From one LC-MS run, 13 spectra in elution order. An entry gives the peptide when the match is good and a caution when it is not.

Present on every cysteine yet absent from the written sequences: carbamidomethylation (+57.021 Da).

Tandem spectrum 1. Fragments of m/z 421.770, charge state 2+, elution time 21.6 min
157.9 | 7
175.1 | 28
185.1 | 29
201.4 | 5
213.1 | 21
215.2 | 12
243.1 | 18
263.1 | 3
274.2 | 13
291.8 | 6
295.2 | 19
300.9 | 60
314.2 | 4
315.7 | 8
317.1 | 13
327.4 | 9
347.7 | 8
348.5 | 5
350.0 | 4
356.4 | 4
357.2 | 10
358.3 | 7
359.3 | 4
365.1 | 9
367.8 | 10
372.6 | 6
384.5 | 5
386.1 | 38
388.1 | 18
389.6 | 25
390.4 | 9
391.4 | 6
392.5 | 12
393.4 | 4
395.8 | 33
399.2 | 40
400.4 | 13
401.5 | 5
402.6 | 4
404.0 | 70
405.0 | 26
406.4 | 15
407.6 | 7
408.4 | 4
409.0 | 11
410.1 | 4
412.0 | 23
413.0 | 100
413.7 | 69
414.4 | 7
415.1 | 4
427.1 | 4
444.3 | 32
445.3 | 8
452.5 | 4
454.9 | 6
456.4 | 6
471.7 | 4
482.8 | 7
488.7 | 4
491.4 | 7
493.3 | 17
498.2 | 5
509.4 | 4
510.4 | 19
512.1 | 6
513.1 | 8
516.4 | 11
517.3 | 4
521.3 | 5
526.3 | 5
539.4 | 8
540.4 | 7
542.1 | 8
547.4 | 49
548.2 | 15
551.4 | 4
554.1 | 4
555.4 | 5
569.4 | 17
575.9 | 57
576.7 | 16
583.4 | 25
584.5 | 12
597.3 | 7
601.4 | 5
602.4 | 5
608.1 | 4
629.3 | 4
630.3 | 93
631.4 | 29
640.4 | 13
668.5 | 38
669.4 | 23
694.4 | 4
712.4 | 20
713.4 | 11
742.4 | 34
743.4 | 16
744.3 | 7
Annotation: nothing assigned
Best candidate: unassigned

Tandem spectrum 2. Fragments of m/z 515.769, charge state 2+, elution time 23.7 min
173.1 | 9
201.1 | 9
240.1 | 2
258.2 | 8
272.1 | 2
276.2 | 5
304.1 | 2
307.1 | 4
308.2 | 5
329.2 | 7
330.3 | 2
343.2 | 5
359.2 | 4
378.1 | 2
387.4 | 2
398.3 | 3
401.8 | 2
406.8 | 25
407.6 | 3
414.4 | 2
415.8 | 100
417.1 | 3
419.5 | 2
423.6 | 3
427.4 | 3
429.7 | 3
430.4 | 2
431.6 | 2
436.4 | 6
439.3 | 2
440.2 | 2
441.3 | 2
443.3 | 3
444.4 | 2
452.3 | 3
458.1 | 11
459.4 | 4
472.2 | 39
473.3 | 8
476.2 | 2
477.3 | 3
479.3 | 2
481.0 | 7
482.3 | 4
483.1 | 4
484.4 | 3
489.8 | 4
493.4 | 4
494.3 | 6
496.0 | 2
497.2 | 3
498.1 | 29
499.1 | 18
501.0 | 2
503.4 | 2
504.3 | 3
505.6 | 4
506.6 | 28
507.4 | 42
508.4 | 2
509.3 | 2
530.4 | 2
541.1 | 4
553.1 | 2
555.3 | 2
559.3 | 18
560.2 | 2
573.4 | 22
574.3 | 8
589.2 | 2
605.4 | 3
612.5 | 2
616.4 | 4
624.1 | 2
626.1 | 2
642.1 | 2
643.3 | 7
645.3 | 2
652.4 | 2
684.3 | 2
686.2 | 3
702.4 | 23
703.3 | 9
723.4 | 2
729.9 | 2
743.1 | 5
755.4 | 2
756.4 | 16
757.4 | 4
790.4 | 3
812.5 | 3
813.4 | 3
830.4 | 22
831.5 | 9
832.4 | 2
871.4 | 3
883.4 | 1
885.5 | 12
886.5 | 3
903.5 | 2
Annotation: 472.2 (y4), 573.4 (y5), 702.4 (y6), 830.4 (y7), 415.8 (y7++), 201.1 (b2), 329.2 (b3), 458.1 (b4), 559.3 (b5), 555.3 (y5-H2O), 406.8 (y7-H2O++), 173.1 (a2), 506.6 (prec-H2O++), 473.3 (y4 iso1), 560.2 (b5 iso1), 574.3 (y5 iso1), 703.3 (y6 iso1), 831.5 (y7 iso1)
Best candidate: SIQETPAER
P(correct): 90%
Monoisotopic mass: 1029.5091 Da
Matched intensity: 51%
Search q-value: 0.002

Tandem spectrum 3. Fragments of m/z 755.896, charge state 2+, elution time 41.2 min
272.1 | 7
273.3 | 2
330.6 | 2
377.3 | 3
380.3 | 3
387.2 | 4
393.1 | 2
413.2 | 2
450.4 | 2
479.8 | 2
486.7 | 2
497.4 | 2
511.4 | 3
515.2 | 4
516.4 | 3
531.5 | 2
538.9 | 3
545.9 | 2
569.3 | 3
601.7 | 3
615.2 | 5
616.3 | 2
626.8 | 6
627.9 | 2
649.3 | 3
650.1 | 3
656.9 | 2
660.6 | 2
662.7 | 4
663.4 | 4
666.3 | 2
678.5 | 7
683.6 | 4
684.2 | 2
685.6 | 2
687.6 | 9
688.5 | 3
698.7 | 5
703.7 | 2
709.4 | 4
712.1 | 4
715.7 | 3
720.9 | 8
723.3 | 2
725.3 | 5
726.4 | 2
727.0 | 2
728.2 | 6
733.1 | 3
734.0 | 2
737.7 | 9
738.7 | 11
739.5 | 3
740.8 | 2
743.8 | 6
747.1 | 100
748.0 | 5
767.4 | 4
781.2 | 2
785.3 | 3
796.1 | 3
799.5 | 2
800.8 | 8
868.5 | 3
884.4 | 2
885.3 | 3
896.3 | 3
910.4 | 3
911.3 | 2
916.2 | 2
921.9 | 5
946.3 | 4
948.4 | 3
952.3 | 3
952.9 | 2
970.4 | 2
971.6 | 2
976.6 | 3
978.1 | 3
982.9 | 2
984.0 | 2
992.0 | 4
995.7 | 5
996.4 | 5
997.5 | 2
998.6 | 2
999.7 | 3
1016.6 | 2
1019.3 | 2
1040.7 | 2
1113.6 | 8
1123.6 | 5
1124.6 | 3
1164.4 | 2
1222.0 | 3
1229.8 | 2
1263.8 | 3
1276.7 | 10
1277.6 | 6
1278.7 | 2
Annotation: 272.1 (y2), 884.4 (y8), 1113.6 (y10), 1276.7 (y11), 687.6 (y12++), 747.1 (prec-H2O++), 1277.6 (y11 iso1)
Best candidate: HPYTQELLGAEPR
P(correct): 30%

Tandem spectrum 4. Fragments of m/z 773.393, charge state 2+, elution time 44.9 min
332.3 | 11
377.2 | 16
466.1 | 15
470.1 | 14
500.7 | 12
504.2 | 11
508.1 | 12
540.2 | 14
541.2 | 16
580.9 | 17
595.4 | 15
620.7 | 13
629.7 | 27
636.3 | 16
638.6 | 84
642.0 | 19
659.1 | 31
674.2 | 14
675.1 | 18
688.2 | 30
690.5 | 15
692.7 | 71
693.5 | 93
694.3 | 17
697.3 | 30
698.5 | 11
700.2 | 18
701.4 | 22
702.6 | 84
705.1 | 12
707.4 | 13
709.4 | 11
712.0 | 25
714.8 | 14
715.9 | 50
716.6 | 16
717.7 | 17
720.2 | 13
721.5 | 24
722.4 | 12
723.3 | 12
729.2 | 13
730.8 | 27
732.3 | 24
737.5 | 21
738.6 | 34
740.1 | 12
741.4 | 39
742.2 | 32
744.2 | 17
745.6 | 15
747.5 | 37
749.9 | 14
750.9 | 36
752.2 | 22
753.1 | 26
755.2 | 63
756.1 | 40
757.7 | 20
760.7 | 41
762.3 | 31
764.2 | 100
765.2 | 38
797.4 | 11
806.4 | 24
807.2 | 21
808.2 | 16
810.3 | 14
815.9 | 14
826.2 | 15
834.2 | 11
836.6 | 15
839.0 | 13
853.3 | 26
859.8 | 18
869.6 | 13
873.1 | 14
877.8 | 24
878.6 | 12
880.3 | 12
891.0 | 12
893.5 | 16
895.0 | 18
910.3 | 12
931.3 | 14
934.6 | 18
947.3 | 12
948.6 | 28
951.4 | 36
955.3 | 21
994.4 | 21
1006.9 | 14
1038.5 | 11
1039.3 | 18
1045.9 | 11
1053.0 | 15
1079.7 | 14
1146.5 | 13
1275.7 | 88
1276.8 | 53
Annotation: 636.3 (y5), 693.5 (y6), 806.4 (y7), 948.6 (y9), 1275.7 (y12), 638.6 (y12++), 702.6 (y13++), 853.3 (b9), 910.3 (b10), 723.3 (b8-NH3), 994.4 (b11-NH3), 764.2 (prec-H2O++), 694.3 (y6 iso1), 1276.8 (y12 iso1)
Best candidate: AAQPDDAALGTLQM(+15.99)K
P(correct): 90%
Monoisotopic mass: 1544.7505 Da
Matched intensity: 27%
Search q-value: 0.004

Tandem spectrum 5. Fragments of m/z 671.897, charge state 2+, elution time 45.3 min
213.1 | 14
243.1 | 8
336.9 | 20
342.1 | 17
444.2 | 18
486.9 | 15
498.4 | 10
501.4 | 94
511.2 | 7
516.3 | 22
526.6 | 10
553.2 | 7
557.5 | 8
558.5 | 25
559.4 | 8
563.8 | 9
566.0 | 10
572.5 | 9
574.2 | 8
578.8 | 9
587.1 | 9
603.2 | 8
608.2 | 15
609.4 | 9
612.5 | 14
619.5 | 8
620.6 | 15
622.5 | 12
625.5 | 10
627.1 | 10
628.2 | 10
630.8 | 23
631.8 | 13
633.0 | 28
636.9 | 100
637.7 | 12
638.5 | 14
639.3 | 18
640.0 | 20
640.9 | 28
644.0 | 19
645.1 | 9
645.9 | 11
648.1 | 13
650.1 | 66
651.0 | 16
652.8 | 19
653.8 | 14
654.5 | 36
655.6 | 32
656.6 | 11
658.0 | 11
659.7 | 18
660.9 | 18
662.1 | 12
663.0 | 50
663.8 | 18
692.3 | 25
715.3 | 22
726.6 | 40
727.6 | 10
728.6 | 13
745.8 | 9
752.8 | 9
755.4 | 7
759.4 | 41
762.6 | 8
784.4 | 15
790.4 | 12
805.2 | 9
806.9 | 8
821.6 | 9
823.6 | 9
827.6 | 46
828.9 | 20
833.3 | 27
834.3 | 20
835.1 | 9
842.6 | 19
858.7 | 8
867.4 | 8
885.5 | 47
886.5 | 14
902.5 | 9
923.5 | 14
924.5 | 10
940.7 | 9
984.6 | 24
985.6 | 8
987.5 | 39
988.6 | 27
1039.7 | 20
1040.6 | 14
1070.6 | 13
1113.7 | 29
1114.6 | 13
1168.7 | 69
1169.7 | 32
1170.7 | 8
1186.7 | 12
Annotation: 516.3 (y4), 336.9 (y5++), 902.5 (y7), 501.4 (y8++), 566.0 (y9++), 213.1 (b2), 342.1 (b3), 827.6 (b7), 940.7 (b8), 1039.7 (b9), 1168.7 (b10), 498.4 (y4-H2O), 663.0 (prec-H2O++), 1040.6 (b9 iso1), 1169.7 (b10 iso1)
Best candidate: VLEVTERLVER
P(correct): 99%
Monoisotopic mass: 1341.7616 Da
Matched intensity: 23%
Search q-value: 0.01

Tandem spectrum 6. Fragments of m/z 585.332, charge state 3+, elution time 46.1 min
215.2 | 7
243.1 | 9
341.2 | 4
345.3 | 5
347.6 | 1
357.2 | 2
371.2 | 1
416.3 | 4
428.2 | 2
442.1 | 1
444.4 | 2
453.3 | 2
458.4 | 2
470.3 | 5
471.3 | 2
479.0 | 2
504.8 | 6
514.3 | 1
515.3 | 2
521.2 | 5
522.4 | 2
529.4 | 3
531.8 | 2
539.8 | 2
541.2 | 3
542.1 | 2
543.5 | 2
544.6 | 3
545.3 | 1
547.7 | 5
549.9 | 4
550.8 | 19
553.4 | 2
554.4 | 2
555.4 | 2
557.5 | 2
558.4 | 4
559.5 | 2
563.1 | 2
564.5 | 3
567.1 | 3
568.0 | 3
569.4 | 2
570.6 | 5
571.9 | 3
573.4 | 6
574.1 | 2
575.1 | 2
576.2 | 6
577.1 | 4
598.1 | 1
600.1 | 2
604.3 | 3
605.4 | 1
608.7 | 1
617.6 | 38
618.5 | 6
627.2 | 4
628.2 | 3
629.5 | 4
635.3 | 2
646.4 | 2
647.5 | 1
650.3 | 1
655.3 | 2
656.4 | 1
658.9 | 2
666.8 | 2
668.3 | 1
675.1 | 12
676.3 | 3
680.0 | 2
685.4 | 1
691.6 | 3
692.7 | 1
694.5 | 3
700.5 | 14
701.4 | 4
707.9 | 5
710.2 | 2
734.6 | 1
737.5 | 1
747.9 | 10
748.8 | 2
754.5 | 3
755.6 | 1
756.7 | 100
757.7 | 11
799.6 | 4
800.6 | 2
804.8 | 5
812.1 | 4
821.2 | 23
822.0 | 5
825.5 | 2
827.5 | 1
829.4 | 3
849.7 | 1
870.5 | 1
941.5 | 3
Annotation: 557.5 (y5), 694.5 (y6), 617.6 (y11++), 675.1 (y12++), 756.7 (y13++), 821.2 (y14++), 243.1 (b2), 521.2 (b4), 747.9 (b13++), 215.2 (a2)
Best candidate: IEYDPNRTAHIALLK
P(correct): 98%
Monoisotopic mass: 1752.9523 Da
Matched intensity: 44%
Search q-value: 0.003

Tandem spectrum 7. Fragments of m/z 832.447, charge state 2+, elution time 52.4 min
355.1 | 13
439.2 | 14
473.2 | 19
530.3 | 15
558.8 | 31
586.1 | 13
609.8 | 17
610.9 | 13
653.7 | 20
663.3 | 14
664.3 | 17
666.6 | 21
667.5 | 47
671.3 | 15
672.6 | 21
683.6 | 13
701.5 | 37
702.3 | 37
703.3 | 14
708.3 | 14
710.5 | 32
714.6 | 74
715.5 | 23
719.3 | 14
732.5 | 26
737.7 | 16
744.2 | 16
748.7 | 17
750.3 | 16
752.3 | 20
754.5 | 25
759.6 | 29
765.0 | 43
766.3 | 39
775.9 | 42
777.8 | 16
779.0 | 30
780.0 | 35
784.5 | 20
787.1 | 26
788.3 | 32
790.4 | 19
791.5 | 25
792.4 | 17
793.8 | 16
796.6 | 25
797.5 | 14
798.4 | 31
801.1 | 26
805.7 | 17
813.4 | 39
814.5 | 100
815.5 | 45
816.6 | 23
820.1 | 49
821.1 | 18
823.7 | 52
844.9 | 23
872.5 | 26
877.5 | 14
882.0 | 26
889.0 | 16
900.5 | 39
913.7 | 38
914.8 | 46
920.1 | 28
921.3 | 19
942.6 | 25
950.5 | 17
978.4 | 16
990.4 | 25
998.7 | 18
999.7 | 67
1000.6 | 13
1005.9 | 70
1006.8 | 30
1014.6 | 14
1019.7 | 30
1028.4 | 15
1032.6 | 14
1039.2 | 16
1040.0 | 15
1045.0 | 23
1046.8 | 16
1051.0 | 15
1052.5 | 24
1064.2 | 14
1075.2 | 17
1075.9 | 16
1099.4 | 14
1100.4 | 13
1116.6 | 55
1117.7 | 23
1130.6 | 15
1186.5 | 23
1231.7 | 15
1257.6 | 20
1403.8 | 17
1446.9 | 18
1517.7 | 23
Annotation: 714.6 (y6), 900.5 (y8), 1116.6 (y10), 558.8 (y10++), 1231.7 (y11), 1403.8 (y13), 775.9 (y14++), 950.5 (b9), 1446.9 (b13), 1517.7 (b14), 530.3 (b5-H2O), 823.7 (prec-H2O++), 715.5 (y6 iso1), 1117.7 (y10 iso1)
Best candidate: LFATDSEADLRNIAK
P(correct): 99%
Monoisotopic mass: 1662.8577 Da
Matched intensity: 18%
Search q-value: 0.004

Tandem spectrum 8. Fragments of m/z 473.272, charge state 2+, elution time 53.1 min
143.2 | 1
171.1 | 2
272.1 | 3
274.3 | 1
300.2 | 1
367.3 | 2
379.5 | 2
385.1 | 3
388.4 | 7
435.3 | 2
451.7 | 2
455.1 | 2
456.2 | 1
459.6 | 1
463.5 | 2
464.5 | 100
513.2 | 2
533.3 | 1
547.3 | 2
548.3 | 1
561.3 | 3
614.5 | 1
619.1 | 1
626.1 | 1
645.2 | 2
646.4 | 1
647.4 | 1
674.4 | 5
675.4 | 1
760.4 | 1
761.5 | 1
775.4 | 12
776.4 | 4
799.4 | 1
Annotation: 561.3 (y5), 674.4 (y6), 775.4 (y7), 388.4 (y7++), 171.1 (b2), 272.1 (b3), 385.1 (b4), 464.5 (prec-H2O++), 675.4 (y6 iso1), 776.4 (y7 iso1)
Best candidate: GLTLDDALK
P(correct): 65%

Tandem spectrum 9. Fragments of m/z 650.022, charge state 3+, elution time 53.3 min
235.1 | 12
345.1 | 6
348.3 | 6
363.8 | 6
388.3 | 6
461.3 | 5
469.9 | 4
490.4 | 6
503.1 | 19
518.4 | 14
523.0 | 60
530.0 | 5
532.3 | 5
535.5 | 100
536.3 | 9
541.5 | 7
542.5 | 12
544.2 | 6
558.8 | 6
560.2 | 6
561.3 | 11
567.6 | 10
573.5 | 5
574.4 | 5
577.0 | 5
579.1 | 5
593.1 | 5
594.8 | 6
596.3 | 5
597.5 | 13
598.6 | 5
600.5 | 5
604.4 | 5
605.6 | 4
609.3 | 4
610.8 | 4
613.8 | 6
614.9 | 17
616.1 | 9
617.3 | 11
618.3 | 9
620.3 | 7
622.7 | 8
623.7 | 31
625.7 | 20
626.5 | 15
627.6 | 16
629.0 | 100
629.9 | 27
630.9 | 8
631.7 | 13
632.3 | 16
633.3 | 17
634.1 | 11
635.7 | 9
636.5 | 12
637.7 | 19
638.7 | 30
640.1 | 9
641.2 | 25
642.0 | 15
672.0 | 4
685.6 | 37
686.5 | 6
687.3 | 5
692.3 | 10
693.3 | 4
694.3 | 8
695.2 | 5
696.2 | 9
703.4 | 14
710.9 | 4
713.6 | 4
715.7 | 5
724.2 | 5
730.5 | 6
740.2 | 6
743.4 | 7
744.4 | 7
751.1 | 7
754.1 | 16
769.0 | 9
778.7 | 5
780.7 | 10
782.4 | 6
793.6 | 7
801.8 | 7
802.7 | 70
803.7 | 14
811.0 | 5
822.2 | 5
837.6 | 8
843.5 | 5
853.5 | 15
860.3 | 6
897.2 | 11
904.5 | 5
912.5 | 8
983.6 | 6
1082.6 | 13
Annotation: 518.4 (y4), 523.0 (y9++), 629.0 (y11++), 685.6 (y12++), 754.1 (y13++), 503.1 (y13+++), 802.7 (y14++), 535.5 (y14+++), 597.5 (y16+++), 345.1 (b4), 579.1 (b6), 692.3 (b7), 904.5 (b9), 637.7 (b13++), 780.7 (b15++), 561.3 (b6-H2O), 693.3 (b7 iso1)
Best candidate: ASADPHIPDVASLREITR
P(correct): 95%
Monoisotopic mass: 1947.0174 Da
Matched intensity: 40%
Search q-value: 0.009

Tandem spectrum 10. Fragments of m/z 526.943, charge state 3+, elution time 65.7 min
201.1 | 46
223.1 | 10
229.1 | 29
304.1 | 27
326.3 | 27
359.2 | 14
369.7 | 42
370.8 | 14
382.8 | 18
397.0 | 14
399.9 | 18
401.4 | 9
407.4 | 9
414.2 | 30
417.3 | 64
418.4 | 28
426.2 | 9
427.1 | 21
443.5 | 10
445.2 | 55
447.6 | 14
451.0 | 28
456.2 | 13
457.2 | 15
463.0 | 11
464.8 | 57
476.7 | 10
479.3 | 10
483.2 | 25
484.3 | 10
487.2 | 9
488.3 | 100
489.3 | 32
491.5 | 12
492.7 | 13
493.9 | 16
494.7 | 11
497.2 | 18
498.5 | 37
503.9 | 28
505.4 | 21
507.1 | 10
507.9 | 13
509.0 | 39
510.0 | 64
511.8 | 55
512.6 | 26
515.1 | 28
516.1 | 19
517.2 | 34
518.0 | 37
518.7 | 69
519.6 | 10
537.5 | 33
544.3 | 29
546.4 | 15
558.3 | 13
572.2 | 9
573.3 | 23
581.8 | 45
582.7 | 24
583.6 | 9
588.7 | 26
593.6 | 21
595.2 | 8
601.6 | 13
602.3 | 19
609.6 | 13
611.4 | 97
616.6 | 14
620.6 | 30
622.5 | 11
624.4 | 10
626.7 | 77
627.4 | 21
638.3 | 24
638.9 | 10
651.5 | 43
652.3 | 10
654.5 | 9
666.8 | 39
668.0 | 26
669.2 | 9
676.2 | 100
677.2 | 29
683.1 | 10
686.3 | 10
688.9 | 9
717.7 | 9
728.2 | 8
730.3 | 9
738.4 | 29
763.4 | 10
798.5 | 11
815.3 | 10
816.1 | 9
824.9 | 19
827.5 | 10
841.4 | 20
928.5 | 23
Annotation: 304.1 (y2), 417.3 (y3), 488.3 (y4), 651.5 (y5), 738.4 (y6), 505.4 (y9++), 602.3 (y11++), 676.2 (y12++), 229.1 (b2), 728.2 (b7), 841.4 (b8), 928.5 (b9), 464.8 (b9++), 546.4 (b10++), 581.8 (b11++), 201.1 (a2), 489.3 (y4 iso1)
Best candidate: DLFGHSALSYALER
P(correct): 95%
Monoisotopic mass: 1577.7838 Da
Matched intensity: 28%
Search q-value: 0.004

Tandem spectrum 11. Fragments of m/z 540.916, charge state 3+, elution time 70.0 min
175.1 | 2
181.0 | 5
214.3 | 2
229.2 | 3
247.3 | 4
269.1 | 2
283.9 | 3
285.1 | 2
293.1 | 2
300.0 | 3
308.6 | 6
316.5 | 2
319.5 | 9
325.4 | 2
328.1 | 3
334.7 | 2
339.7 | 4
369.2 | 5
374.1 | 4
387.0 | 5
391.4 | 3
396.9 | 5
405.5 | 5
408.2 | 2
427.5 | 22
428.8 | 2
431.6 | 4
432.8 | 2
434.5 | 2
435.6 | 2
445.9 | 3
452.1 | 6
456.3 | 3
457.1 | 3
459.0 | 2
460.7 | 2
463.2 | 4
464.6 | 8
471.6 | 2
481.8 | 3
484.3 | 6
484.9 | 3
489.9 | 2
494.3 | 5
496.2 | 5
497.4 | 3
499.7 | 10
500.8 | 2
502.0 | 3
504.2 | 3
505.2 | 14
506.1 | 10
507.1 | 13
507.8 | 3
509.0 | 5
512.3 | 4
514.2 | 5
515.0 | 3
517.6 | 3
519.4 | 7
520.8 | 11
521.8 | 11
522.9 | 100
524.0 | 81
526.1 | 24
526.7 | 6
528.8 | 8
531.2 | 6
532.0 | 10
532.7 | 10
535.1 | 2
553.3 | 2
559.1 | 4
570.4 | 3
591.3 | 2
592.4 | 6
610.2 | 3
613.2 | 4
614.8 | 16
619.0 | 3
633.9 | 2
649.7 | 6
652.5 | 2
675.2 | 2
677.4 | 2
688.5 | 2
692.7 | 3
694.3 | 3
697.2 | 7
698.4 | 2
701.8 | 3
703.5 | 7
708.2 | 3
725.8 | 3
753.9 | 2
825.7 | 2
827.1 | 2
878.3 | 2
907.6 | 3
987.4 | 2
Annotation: nothing assigned
Best candidate: no reliable match

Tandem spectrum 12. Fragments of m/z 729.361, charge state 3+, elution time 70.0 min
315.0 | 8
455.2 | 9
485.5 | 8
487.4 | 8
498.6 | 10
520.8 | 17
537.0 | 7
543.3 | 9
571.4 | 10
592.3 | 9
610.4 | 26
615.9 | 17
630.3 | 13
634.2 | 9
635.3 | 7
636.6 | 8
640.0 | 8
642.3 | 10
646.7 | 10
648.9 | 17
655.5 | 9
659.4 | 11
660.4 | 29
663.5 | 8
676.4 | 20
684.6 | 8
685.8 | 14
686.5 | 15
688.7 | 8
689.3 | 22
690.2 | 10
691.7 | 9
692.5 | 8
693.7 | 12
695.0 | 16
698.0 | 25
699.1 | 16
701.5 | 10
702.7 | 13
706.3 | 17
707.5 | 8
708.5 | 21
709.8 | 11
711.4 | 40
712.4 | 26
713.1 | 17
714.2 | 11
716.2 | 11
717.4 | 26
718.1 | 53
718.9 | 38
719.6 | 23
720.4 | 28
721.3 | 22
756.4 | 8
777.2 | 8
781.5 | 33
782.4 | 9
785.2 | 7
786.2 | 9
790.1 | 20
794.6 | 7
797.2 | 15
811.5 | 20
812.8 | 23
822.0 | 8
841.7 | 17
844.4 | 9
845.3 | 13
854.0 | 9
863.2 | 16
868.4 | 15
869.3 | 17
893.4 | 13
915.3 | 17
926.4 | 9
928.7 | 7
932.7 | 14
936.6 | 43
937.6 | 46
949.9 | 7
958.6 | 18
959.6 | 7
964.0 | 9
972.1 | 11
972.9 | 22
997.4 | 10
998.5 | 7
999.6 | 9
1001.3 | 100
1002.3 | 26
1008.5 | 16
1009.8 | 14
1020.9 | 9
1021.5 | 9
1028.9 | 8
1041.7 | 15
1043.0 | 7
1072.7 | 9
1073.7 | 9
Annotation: 615.9 (y10++), 543.3 (b9++), 964.0 (b16++)
Best candidate: EYWGYAADERLSNEELIK
P(correct): 30%

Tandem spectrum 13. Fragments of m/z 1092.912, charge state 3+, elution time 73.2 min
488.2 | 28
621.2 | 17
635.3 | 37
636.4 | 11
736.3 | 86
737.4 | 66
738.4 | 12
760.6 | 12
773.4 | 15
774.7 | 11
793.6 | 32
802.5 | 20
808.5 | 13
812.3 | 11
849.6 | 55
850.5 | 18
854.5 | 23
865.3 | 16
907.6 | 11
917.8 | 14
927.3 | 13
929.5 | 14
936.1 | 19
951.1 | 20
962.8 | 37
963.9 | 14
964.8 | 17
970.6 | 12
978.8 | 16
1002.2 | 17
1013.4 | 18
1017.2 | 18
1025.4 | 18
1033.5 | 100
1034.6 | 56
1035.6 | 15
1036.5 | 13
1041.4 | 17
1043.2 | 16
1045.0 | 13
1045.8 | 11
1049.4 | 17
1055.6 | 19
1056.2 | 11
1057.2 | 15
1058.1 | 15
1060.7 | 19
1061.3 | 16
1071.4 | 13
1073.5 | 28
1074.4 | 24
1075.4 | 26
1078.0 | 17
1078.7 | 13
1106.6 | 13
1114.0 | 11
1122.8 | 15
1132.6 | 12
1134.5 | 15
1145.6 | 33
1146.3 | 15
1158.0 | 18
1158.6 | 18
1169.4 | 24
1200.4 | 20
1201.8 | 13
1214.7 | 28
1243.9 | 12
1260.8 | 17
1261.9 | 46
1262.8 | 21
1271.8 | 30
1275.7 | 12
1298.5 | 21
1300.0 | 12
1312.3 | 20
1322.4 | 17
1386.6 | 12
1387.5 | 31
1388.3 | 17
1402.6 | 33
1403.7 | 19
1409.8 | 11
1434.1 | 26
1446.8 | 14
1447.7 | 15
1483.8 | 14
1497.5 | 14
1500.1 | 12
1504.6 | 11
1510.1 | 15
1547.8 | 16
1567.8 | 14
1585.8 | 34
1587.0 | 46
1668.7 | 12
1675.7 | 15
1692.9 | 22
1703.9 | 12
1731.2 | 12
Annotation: 488.2 (y4), 635.3 (y5), 736.3 (y6), 849.6 (y7), 1033.5 (y9), 1132.6 (y10), 1585.8 (y14), 793.6 (y14++), 865.3 (y16++), 1002.2 (y19++), 1145.6 (b10), 1547.8 (b14), 1073.5 (b20++), 1158.0 (b22++), 1214.7 (b23++), 1567.8 (y14-H2O), 636.4 (y5 iso1), 850.5 (y7 iso1), 1034.6 (y9 iso1)
Best candidate: AQIVNEYKQAEGDTGSPEVQVALLTFNINK
P(correct): 99%
Monoisotopic mass: 3275.6674 Da
Matched intensity: 31%
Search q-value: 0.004

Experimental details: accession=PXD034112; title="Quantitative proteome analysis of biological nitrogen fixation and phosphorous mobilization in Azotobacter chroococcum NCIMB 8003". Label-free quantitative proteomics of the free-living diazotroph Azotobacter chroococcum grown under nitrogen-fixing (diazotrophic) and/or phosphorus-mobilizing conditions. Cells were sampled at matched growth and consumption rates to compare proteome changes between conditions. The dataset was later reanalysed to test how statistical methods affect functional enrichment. Sample conditions: organism: Azotobacter chroococcum; strain: NCIMB 8003; material: cells. Enzyme used for proteolysis: trypsin. Spectra were acquired by CID fragmentation; the instrument was Orbitrap Fusion. Fragments were measured at unit resolution, so match them within 0.5 m/z.